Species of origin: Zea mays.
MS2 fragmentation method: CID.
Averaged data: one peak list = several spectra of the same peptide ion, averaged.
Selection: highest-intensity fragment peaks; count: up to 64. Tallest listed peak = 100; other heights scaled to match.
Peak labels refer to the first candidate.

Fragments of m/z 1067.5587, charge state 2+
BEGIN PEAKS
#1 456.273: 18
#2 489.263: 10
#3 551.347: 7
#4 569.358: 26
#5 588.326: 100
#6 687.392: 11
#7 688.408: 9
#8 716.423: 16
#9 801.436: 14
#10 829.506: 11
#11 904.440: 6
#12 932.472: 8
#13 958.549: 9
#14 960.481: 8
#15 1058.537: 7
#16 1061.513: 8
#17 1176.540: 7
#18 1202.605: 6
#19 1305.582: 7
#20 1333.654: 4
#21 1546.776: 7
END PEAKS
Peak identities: 588.326 [y(6)], 569.358 [b(5)], 456.273 [b(4)], 716.423 [b(6)], 801.436 [y(8)], 829.506 [b(7)], 687.392 [y(7)], 958.549 [b(8)], 960.481 [y(17)++], 932.472 [y(9)], 1061.513 [y(10)], 1546.776 [b(13)], 1176.540 [y(11)], 551.347 [b(5)-H2O], 1305.582 [y(12)], 1058.537 [p-H2O++], 1202.605 [b(10)], 1333.654 [b(11)]
Ranking: {"TILQIFLEDEMNVPSGSLK": "99%"}
PTMs: none
Calculated monoisotopic mass: 2133.1028 Da